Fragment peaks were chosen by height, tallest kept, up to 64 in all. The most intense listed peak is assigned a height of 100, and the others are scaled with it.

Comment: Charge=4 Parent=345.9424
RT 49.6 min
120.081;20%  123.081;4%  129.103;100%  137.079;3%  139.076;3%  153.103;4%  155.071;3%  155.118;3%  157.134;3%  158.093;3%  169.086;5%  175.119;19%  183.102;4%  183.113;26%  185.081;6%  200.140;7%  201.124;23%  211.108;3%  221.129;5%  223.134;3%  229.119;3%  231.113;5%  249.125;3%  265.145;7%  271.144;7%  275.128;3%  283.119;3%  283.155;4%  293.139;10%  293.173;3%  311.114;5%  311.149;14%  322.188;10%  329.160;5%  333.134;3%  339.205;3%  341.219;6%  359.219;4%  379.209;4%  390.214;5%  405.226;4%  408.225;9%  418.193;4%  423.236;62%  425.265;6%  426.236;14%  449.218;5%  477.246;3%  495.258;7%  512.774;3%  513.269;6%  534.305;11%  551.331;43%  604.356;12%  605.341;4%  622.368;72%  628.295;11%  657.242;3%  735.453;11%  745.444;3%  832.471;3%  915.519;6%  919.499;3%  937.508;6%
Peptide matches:
* EVKSSDIAKTFR 99%
Modified residues: none; Error: -0.3 ppm; Share of listed intensity explained: 56%; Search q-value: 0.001; Source protein: Plastin-3 (PLS3, P13797); Position in protein: 83-94; Organism: Homo sapiens; Measured neutral mass: 1379.740 Da; Order not fixed by the main ion series: E1-V2, S5-D6
Assigned peaks: 622.368 = y5, 423.236 = y3, 551.331 = y4, 201.124 = a2, 120.081 = immonium F, 175.119 = y1, 426.236 = b4-H2O, 604.356 = y5-H2O, 534.305 = y4-NH3, 628.295 = b6-H2O, 735.453 = y6, 322.188 = y2, 200.140 = internal AK, 513.269 = b5-H2O, 937.508 = y8, 221.129 = internal TF-CO, 231.113 = internal TF-H2O, 418.193 = internal KSSD, 605.341 = y5-NH3, 405.226 = y3-H2O, 512.774 = y9²⁺, 339.205 = b3-H2O, 229.119 = b2, 158.093 = y1-NH3, 211.108 = b2-H2O, 919.499 = y8-H2O, 832.471 = y7-H2O, 249.125 = internal TF

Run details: Species of origin: Homo sapiens. Sample conditions: material: lung tumor tissue; clinical group: non-small cell lung carcinoma; extract: MHC class I immunoprecipitation (W6/32), eluted peptides. Note that the peptides were measured with no protease digestion. Instrument for these spectra: orbitrap.